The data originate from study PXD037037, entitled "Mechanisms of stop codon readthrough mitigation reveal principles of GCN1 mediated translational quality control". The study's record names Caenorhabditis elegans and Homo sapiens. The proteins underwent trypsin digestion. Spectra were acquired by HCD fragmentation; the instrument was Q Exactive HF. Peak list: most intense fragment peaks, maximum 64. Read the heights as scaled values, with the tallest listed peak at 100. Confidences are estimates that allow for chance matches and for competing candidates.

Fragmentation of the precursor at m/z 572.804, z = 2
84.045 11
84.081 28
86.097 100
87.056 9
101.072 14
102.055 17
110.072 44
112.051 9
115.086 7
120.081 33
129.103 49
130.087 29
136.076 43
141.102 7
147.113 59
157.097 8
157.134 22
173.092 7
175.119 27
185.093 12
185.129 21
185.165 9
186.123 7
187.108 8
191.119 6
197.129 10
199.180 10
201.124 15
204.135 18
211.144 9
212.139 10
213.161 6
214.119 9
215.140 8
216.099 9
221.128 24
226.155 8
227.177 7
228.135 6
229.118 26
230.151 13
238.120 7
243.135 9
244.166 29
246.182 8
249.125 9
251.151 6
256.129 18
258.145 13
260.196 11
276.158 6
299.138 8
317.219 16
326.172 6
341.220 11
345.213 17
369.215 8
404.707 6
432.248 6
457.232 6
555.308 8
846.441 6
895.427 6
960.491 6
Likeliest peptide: LANGGGSGVDLGK
Est. probability: 0.99
Mods: none
Cleavages seen: 6 of 12
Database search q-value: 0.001
Species: Caenorhabditis elegans
Observed mass: 1143.593 Da
Peak annotations:
mz,ion
147.113,y1+
204.135,y2+
317.219,y3+
432.248,y4+
846.441,y10+
960.491,y11+
185.129,b2+
129.103,y1-H2O+
130.087,y1-NH3+
186.123,y2-H2O+
187.108,y2-NH3+
157.134,a2+
84.081,imm(K-NH3)
86.097,imm(L/I)
87.056,imm(N)